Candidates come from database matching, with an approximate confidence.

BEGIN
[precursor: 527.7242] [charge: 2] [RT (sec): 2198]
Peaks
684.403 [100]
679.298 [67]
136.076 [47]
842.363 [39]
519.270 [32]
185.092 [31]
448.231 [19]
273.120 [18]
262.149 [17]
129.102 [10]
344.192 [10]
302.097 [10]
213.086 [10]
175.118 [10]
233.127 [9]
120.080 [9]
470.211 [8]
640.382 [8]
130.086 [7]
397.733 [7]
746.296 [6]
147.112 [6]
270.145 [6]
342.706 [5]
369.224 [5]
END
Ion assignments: y1 +R (175.12) | y2 +S (262.15) | y3 +W (448.23) | y4 +A (519.27) | y5 +C[Carbamidomethyl] (679.30) | y6 +Y (842.36) | y7^2+ +P (470.21) | b2 +DP (213.09) | a2 (185.09) | Imm-Y (136.08)
Candidate: DPYC[Carbamidomethyl]AWSR
Probability: 0.99
Mods: carbamidomethylation on C4
Elemental formula: C46H63N13O14S
Mass error: +0.0 ppm
Intensity explained: 56%
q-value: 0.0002
Protein's organism: Canis lupus
Order not shown by the fragments: none

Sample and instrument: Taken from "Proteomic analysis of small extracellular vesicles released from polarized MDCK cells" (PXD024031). The sample material stems from Canis lupus familiaris. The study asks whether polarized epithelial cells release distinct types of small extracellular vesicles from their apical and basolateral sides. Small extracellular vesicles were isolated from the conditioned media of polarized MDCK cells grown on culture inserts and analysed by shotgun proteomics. The protease used was trypsin. Run on Q Exactive.